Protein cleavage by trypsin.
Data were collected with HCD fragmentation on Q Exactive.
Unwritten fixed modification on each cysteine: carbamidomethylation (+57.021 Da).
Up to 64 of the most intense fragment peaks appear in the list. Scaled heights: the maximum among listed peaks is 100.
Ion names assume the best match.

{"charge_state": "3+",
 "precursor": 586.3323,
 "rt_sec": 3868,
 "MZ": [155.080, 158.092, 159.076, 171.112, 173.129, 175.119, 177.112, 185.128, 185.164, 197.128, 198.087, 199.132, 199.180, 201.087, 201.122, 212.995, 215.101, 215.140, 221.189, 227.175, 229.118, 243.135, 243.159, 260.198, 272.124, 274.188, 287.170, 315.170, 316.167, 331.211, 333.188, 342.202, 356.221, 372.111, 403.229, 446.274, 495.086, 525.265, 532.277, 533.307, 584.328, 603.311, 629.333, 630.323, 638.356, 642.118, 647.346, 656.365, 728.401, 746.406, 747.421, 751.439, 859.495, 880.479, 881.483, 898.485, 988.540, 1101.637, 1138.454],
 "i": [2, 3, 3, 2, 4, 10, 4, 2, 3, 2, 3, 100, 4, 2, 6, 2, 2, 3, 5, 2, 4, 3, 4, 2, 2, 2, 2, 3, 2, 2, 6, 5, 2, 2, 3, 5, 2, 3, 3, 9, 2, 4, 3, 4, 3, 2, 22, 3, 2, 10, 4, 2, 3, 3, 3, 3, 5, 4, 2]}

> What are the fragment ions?
158.092 y1-NH3 | 159.076 b2 | 175.119 y1 | 198.087 b3-H2O | 272.124 internal-GVD | 287.170 a4 | 315.170 b4 | 316.167 y3-NH3 | 333.188 y3 | 342.202 internal-DLI | 356.221 internal-IIE | 446.274 y4 | 525.265 b6-H2O | 533.307 y5 | 629.333 y6-H2O | 630.323 y6-NH3 | 638.356 b7-H2O | 647.346 y6 | 656.365 b7 | 728.401 y7-H2O | 746.406 y7 | 751.439 b8-H2O | 859.495 y8 | 880.479 b9-H2O | 898.485 b9 | 988.540 y9 | 1101.637 y10

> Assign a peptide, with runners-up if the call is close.
GTGVDLIIEIVNSIASR
Confidence: secure